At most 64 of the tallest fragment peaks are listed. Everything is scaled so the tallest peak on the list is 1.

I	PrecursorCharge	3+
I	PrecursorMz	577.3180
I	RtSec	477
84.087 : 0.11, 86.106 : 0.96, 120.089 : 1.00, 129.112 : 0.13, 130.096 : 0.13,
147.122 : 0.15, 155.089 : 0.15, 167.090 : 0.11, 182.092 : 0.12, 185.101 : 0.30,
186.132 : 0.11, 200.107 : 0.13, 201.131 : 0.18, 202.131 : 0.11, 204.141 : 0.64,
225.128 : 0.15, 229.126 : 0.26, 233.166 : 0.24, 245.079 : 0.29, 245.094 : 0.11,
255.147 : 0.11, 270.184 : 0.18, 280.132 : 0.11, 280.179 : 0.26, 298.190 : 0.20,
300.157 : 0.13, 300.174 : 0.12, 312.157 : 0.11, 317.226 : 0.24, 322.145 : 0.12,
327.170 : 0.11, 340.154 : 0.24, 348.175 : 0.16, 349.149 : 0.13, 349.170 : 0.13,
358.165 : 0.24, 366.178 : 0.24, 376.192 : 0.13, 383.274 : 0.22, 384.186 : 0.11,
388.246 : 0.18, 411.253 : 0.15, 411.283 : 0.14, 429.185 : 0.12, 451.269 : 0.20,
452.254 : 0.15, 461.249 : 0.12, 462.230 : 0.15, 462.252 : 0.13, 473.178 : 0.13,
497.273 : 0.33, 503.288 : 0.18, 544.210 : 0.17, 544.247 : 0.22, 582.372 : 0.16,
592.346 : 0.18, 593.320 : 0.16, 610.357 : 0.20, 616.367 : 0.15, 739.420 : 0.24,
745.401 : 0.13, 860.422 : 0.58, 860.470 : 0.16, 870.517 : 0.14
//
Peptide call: QAPSIIFIDEIDAIGK
How sure: firm
Modified residues: none
Elemental formula: C79H128N18O25
Explained intensity: 37%
Backbone bonds with an ion: 11 of 15
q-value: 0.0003
Source protein: ATP-dependent zinc metalloprotease FtsH (ftsH, P71408)
Order not shown by the fragments: Q1-A2, P3-S4, F7-I8, G15-K16
Marked peaks: b(2)-H2O at 182.09, b(2) at 200.11, y(2) at 204.14, b(3)-NH3 at 280.13, int. IDA at 300.16, y(6)-NH3 2+ at 300.17, y(3) at 317.23, int. IDE-H2O at 340.15, int. IDE at 358.17, b(4)-H2O at 366.18, int. FID at 376.19, b(4) at 384.19, y(4) at 388.25, b(5) at 497.27, y(5) at 503.29, b(6)-H2O at 592.35, b(6)-NH3 at 593.32, b(6) at 610.36, y(6) at 616.37, b(7)-H2O at 739.42, y(7) at 745.40, y(8) at 860.42, b(8) at 870.52

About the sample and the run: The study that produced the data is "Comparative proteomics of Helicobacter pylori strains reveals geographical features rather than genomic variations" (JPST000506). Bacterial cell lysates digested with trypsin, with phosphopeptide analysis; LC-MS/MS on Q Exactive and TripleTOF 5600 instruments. Sample details: organism: Helicobacter pylori. Peptides were generated by digestion with trypsin.